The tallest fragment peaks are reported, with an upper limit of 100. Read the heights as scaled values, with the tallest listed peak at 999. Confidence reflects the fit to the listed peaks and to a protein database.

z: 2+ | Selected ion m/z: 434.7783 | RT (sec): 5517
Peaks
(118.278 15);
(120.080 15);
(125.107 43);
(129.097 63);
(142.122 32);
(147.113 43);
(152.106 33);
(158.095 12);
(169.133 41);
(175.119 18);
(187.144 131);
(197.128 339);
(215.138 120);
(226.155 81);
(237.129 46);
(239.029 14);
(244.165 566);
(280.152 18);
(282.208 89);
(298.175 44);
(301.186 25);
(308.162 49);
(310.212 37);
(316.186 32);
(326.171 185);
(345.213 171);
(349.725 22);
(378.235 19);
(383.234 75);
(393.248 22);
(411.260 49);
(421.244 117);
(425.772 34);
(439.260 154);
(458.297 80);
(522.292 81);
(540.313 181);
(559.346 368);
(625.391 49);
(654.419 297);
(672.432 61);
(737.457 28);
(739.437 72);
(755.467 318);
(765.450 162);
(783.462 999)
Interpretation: ISPLLTPK - 99%
Formula: C41H73N9O11
Mass error: -1.0 ppm
Bond coverage: 6 of 7
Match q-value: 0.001
Termini: one end was not made by the enzyme
Marked peaks:
ion	m/z
y1	147.113
y2-H2O	226.155
y2	244.165
b3	298.175
y3	345.213
y7²⁺	378.235
b4-H2O	393.248
b4	411.260
p-H2O²⁺	425.772
y4	458.297
b6	625.391
y7-H2O	737.457
y7	755.467

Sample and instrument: Proteins were digested with trypsin. Data were collected on LTQ Orbitrap Elite.